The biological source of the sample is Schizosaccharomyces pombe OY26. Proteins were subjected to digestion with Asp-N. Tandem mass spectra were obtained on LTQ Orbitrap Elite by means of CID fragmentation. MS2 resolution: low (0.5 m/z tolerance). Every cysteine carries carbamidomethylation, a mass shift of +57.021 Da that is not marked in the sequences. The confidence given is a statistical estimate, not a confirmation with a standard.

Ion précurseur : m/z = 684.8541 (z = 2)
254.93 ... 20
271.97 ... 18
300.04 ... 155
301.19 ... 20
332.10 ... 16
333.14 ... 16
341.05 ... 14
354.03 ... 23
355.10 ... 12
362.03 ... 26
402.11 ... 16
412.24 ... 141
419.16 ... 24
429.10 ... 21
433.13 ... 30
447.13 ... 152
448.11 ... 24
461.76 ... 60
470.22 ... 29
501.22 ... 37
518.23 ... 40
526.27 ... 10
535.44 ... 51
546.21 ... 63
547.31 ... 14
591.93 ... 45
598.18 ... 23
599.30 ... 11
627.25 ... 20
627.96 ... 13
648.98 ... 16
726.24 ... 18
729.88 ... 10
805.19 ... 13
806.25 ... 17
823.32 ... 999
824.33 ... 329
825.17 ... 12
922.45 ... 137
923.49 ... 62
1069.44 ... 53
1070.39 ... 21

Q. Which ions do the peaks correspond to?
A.
470.22 y4
598.18 y5
823.32 y7
412.24 y7^2
922.45 y8
461.76 y8^2
1069.44 y9
535.44 y9^2
591.93 y10^2
627.25 y11^2
300.04 b3
447.13 b4
546.21 b5
429.10 b4-18
419.16 a4
518.23 a5
448.11 b4 iso1
547.31 b5 iso1
599.30 y5 iso1
824.33 y7 iso1
923.49 y8 iso1
1070.39 y9 iso1

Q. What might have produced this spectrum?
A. DALFVPQQHSAR (99%)